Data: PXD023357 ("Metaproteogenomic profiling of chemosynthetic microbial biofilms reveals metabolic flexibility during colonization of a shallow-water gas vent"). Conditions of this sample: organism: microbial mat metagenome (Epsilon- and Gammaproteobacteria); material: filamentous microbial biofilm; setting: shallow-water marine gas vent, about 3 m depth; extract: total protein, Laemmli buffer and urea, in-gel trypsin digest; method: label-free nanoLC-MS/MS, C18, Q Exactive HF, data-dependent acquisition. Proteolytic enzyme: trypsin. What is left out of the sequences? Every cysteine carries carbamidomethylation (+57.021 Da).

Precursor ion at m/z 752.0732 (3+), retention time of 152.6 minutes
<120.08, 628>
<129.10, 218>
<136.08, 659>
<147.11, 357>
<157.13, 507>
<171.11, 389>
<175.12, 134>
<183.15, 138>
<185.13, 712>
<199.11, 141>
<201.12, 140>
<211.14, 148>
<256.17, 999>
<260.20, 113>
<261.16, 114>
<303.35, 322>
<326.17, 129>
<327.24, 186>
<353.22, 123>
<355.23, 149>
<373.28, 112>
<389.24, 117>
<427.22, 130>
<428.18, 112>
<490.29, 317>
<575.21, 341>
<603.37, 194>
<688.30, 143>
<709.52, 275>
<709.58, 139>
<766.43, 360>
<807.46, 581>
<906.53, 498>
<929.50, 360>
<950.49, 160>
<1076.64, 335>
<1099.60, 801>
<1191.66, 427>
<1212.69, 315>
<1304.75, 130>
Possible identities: {"AIAVPSQDM[+15.9949]ILGLYYLTLEK": 0.98}
Modifications: oxidation on M9 | Molecular formula: C104H168N22O31S | Theoretical neutral mass: 2253.1967 Da | Mass error: +0.5 ppm | Matched intensity: 61% | Bonds covered: 11 of 19 | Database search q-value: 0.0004 | Measured neutral mass: 2253.198 Da
Marked peaks: 147.11 is y1, 389.24 is y3, 490.29 is y4, 603.37 is y5, 766.43 is y6, 929.50 is y7, 1099.60 is y9, 1212.69 is y10, 950.49 is y16^2, 185.13 is b2, 256.17 is b3, 355.23 is b4, 129.10 is y1-H2O, 157.13 is a2, 327.24 is a4, 171.11 is int(AV), 428.18 is int(PSQD), 575.21 is int(PSQDM[+15.9949]), 688.30 is int(PSQDM[+15.9949]I), 136.08 is immonium Y